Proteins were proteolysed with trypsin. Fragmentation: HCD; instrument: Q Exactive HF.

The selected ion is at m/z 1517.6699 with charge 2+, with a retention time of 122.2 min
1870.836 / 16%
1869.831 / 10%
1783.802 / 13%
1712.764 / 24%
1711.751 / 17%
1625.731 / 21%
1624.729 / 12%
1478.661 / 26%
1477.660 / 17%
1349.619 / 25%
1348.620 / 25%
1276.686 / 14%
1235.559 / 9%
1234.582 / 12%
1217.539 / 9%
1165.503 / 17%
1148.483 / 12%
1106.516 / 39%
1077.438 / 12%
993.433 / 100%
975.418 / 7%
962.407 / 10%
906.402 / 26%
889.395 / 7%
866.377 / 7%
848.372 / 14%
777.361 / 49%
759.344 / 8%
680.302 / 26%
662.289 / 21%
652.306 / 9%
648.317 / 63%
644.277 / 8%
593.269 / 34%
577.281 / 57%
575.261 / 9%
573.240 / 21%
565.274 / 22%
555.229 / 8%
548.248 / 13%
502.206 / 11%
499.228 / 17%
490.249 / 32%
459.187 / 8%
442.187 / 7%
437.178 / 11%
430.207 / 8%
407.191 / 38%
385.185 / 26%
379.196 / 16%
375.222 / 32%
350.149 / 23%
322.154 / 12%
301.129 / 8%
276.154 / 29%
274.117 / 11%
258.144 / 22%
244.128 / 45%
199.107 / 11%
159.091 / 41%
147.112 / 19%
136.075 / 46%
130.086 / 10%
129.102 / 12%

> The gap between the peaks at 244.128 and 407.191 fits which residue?
The gap equals 163.063 and corresponds to tyrosine (Y), which has a residue mass of 163.063.

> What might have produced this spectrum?
* SGVYWSWNNASASFENQLSEEASDVEK, probability 99%

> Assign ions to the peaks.
129.102 is y1-18; 130.086 is y1-17; 136.075 is Imm-Y; 147.112 is y1; 159.091 is Imm-W; 244.128 is b3; 258.144 is y2-18; 274.117 is internal WS; 276.154 is y2; 301.129 is internal WN; 322.154 is internal YW-28; 350.149 is internal YW; 375.222 is y3; 379.196 is a4; 407.191 is b4; 437.178 is internal YWS; 490.249 is y4; 502.206 is internal SWNN; 565.274 is a5; 575.261 is b5-18; 577.281 is y5; 593.269 is b5; 648.317 is y6; 652.306 is a6; 662.289 is b6-18; 680.302 is b6; 759.344 is y7-18; 777.361 is y7; 848.372 is b7-18; 866.377 is b7; 906.402 is y8; 962.407 is b8-18; 975.418 is y9-18; 993.433 is y9; 1077.438 is b9-17; 1106.516 is y10; 1148.483 is b10-17; 1165.503 is b10; 1217.539 is y11-17; 1234.582 is y11; 1348.620 is y12; 1349.619 is y12 M+1; 1477.660 is y13; 1478.661 is y13 M+1; 1624.729 is y14; 1625.731 is y14 M+1; 1711.751 is y15; 1712.764 is y15 M+1; 1869.831 is y17; 1870.836 is y17 M+1

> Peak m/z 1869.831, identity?
m/z 1869.831 is assigned as y17, that is, the last 17 residues (SASFENQLSEEASDVEK), charge 1+.

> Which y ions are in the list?
y1, y2, y3, y4, y5, y6, y7, y8, y9, y10, y11, y12, y13, y14, y15 and y17.

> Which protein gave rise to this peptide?
Protochlorophyllide reductase B, chloroplastic (PORB, P21218, Arabidopsis thaliana), residues 360 to 386; the same sequence is also encoded elsewhere (other genes: 2).

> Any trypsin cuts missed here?
Zero missed sites.